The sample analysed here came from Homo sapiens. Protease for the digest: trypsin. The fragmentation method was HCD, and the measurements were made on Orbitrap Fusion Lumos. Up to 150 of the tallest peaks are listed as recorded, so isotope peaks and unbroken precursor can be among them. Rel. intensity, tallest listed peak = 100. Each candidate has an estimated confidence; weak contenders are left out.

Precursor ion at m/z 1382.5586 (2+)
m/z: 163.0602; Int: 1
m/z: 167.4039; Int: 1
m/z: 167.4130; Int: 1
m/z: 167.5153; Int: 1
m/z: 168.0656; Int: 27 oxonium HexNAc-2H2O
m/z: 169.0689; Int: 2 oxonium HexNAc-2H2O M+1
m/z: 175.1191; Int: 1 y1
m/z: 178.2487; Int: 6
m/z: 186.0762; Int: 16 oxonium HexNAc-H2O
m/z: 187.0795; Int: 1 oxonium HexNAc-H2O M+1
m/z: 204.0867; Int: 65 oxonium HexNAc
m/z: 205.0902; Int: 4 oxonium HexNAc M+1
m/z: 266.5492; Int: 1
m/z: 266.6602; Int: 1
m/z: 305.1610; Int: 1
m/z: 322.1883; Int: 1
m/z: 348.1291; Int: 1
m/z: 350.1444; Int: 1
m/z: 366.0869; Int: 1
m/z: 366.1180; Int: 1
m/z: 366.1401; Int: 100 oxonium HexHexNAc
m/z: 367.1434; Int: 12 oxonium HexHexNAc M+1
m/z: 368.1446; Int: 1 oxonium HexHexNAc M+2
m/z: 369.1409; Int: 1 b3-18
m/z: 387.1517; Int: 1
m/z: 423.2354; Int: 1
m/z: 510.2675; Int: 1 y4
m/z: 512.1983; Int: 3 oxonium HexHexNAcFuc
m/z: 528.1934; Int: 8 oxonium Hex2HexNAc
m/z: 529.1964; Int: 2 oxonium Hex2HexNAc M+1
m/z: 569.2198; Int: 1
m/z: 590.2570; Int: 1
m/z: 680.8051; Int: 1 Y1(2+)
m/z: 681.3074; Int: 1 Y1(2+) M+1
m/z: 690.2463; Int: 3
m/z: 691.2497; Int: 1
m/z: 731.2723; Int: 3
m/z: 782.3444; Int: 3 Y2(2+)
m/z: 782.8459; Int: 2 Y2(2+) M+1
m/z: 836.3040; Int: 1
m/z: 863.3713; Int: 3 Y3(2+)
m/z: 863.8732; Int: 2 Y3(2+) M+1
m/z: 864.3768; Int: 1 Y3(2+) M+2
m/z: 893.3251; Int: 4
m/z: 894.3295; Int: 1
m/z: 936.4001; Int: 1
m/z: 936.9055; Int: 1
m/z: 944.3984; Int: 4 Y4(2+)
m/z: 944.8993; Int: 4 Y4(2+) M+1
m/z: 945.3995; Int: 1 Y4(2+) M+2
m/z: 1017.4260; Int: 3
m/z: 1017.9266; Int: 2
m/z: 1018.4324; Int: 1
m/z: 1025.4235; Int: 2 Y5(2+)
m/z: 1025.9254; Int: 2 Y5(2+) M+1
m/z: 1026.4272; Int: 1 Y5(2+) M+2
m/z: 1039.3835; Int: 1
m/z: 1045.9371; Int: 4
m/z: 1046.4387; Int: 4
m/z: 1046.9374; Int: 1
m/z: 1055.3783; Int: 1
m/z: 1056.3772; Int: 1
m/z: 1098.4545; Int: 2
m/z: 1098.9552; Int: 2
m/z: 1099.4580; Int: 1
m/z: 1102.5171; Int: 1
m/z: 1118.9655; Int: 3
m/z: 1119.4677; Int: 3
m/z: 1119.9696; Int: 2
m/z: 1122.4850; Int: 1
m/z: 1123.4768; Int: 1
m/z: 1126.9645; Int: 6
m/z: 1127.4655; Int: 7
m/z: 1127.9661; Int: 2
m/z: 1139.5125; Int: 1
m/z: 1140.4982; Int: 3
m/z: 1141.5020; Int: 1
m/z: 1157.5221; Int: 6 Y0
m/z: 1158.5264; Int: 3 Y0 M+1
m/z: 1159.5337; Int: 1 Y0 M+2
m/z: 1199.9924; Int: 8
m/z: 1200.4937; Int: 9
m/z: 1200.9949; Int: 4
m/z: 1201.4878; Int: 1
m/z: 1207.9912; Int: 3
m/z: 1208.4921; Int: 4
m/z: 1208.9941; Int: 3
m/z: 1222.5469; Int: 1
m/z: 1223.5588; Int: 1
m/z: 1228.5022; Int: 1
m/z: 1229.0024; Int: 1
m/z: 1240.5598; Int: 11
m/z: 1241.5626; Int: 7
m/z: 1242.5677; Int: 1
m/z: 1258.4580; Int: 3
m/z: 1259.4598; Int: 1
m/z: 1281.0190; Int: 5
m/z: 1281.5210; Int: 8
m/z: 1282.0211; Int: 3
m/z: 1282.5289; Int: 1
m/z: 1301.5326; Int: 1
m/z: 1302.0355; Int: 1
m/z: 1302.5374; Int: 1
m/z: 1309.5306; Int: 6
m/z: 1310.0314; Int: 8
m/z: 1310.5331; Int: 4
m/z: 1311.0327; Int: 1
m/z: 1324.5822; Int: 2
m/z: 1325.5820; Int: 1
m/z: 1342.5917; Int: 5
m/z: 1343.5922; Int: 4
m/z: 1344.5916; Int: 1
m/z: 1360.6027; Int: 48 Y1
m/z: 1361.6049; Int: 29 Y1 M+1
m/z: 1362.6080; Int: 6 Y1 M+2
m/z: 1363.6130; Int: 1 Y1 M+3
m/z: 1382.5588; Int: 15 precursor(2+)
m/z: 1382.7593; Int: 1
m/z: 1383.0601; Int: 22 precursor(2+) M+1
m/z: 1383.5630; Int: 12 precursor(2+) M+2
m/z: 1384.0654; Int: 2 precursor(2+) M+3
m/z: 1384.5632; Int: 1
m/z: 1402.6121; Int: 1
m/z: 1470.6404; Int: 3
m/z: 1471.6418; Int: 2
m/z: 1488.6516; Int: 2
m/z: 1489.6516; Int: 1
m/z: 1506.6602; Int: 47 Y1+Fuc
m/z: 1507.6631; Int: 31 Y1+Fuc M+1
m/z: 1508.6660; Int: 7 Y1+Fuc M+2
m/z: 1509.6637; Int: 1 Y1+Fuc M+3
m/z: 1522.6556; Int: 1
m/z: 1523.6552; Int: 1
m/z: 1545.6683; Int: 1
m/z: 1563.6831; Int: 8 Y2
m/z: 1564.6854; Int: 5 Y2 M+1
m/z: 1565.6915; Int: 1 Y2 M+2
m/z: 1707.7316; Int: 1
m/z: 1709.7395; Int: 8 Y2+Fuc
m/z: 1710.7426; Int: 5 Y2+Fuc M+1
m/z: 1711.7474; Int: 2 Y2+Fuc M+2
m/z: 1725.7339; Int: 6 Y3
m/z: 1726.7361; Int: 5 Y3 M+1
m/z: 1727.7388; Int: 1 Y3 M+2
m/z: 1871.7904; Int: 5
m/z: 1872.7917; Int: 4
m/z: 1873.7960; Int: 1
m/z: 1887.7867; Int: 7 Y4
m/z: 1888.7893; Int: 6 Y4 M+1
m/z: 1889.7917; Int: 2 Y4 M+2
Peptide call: EEQFN[+1606.5867]STFR 90%
PTMs: an N-glycan of composition HexNAc4Hex4Fuc1 on N5 | Chemical formula: C112H174N18O62 | Monoisotopic mass: 2763.1016 Da | Error: +0.4 ppm | Backbone bonds with an ion: 2 of 8 | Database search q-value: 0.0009 | Source protein: Immunoglobulin heavy constant gamma 2 (IGHG2, P01859) | Taxon: Homo sapiens